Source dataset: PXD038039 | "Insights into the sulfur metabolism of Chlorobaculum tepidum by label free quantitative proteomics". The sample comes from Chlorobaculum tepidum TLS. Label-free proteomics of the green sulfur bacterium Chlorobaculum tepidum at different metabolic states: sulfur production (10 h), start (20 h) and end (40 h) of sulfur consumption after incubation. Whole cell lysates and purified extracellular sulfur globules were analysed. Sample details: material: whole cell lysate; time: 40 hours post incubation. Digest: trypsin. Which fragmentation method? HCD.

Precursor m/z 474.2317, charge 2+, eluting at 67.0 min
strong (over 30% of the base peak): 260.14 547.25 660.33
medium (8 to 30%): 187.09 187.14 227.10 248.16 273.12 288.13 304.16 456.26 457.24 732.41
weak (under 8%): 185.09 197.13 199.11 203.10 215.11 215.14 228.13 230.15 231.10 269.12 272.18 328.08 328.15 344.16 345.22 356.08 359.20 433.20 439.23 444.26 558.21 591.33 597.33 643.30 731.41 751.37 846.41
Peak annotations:
304.16	y_2
433.20	y_3
547.25	y_4
660.33	y_5
846.41	y_6
288.13	b_2
643.30	y_5-NH3
260.14	a_2
228.13	LN internal
Interpretation: TWLNEER
Assignment confidence: 99%
Elemental formula: C41H62N12O14
Precursor mass error: -2.1 ppm
Share of listed intensity explained: 55%
Protein: Argininosuccinate lyase (argH, Q8KDJ5)
Organism: Chlorobaculum tepidum